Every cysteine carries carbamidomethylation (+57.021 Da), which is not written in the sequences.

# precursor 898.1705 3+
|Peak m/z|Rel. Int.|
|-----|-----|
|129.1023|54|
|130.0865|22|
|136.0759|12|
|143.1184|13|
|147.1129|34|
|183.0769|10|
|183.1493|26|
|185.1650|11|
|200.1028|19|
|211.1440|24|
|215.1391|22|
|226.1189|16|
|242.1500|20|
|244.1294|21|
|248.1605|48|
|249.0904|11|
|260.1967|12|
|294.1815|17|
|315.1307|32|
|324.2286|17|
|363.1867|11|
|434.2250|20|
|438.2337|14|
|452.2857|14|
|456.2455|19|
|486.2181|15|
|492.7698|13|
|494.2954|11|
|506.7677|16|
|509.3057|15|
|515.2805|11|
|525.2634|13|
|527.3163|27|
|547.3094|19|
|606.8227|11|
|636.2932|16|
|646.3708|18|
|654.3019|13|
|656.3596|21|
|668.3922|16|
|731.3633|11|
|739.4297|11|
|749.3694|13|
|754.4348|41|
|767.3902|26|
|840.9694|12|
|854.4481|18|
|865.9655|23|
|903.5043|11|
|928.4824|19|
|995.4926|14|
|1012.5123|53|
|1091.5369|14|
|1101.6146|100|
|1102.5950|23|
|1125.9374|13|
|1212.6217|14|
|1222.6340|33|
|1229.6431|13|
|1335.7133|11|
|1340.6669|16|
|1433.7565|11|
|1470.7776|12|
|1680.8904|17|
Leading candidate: GLDKLEENLPILQQPTEKVLADTK (prob. 0.99)
PTMs: none; Molecular formula: C119H202N30O40; Calculated monoisotopic mass: 2691.4695 Da; Mass error: +7.5 ppm; From protein: Perilipin-3 (PLIN3, O60664); Location: 99-122; Organism: Homo sapiens; Measured neutral mass: 2691.490 Da; Residues whose order the peaks leave open: G1-L5, E7-L9, P10-L12, P15-T16, E17-K18
Annotated peaks:
129.10: y1-H2O
130.09: y1-NH3
143.12: a2
147.11: y1
248.16: y2
324.23: internal LPI
363.19: y3
434.23: y4
452.29: internal PILQ
456.25: internal PTEK
486.22: internal LEEN
506.77: b9++
509.31: b5-H2O
527.32: b5
547.31: y5
606.82: y11-NH3++
646.37: y6
656.36: b6
668.39: b12++
767.39: b7-H2O
840.97: y15++
903.50: y8
995.49: b9-NH3
1012.51: b9
1101.61: y10

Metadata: Organism(s): Homo sapiens. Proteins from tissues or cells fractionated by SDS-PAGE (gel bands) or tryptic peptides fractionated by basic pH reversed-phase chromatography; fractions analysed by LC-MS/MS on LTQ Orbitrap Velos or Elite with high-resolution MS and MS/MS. Experimental condition: clinical group: histologically normal; time: fetal; material: liver; extract: basic reversed-phase peptide fractionation; method: basic reversed-phase fractionation, LTQ Orbitrap Elite; fraction: 30. The protease used was trypsin. The spectra were recorded with HCD fragmentation.